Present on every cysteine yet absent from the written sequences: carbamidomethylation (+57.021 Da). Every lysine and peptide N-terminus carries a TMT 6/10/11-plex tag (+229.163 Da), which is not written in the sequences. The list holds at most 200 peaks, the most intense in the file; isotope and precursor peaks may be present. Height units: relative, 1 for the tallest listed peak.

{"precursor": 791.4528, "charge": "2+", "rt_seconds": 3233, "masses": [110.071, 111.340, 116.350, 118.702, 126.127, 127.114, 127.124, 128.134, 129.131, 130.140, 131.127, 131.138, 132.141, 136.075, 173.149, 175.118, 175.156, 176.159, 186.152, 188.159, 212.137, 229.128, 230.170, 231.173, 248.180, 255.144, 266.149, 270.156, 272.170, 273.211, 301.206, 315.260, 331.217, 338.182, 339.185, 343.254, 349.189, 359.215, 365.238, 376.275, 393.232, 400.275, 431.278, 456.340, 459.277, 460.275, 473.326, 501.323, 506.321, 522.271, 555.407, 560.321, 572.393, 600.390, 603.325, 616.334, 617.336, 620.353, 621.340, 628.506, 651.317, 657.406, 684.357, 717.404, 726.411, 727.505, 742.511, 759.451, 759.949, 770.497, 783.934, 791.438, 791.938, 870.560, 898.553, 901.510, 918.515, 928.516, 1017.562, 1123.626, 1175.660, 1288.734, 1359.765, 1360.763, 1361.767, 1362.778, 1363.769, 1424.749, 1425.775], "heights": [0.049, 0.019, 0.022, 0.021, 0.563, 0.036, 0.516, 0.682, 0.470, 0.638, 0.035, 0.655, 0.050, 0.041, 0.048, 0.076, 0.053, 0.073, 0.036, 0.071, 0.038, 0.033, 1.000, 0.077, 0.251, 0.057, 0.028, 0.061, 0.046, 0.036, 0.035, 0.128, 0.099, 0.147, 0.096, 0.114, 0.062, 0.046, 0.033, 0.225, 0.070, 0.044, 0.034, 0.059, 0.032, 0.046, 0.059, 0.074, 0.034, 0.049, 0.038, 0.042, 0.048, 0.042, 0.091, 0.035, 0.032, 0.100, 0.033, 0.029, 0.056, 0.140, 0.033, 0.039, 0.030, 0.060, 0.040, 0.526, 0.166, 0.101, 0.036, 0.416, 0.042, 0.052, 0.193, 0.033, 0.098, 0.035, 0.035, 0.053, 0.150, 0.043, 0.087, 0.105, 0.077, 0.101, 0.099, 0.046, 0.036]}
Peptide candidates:
  IGTVGLQPPAM(+15.99)PR	99%
Mods: oxidation on M11 | Chemical formula: C67[13C]4H121N18[15N]O19S | Calculated mass: 1580.8911 Da | Precursor mass error: -0.1 ppm | Intensity explained: 63% | Backbone bonds with an ion: 9 of 12 | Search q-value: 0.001 | Source protein: Histone acetyltransferase (Kat7, A0AA74KSS6) | Neutral mass: 1580.891 Da
Annotated peaks:
230.170	cleaved tag
128.134	tag reporter
131.138	tag reporter
130.140	tag reporter
126.127	tag reporter
759.451	prec-CH4SO 2+
127.124	tag reporter
129.131	tag reporter
898.553	b7
759.949	prec-CH4SO 2+ isotope
657.406	b5
315.260	a1
343.254	b1
770.497	b6
620.353	y6-CH4SO
918.515	y9-CH4SO
231.173	cleaved tag isotope
175.118	y1
501.323	b3
473.326	a3
255.144	y2-NH3
870.560	a7
132.141	tag reporter isotope
572.393	a4
272.170	y2
400.275	b2
600.390	b4

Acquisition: Species listed for the study: Homo sapiens and Mus musculus. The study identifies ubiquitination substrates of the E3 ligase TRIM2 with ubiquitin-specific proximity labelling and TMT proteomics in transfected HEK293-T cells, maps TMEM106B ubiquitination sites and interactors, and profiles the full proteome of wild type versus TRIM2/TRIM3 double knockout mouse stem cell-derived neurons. Conditions of this sample: method: TMT isobaric labelling, high pH reversed-phase fractionation, nanoLC-MS/MS DDA; fraction: fraction 3. Digestion: trypsin. Fragmentation | HCD.